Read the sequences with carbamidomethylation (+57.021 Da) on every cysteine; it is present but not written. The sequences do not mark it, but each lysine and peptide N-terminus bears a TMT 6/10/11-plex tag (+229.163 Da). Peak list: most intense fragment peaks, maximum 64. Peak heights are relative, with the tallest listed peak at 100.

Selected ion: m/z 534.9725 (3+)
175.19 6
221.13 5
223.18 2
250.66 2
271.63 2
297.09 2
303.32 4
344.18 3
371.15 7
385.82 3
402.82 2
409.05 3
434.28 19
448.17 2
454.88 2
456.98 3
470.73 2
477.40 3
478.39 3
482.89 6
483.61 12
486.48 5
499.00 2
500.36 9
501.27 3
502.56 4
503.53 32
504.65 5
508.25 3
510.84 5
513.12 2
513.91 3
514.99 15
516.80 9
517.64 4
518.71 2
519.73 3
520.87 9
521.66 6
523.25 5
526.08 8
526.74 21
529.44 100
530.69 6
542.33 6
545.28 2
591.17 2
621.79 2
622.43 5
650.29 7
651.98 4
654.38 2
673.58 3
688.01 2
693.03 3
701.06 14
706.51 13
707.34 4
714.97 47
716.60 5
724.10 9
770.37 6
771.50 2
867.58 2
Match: RRPPPPAGPSGER (very strong, 99%)
PTMs: only the fixed ones; Formula: C66[13C]4H116N23[15N]O19; Calculated mass: 1601.8953 Da; Mass error: +0.2 ppm; Species: Paratrimastix pyriformis; Precursor neutral mass: 1601.896 Da
Fragment matches: 175.19 -> y1, 344.18 -> y3-NH3, 434.28 -> y9^2+ or b11^3+, 448.17 -> y4, 482.89 -> y10^2+, 520.87 -> b8-H2O^2+, 542.33 -> b2, 714.97 -> b12^2+, 770.37 -> y8, 771.50 -> y8 iso1

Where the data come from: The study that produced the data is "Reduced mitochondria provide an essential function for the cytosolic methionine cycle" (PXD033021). The specimen is from Paratrimastix pyriformis. Conditions of this sample: material: cells; tmt channels: differential centrifugation subcellular fractions (LOPIT). Digested with trypsin. The spectra come from Orbitrap Fusion, and fragmentation was by CID. The fragment scans are low resolution (about ±0.5 m/z).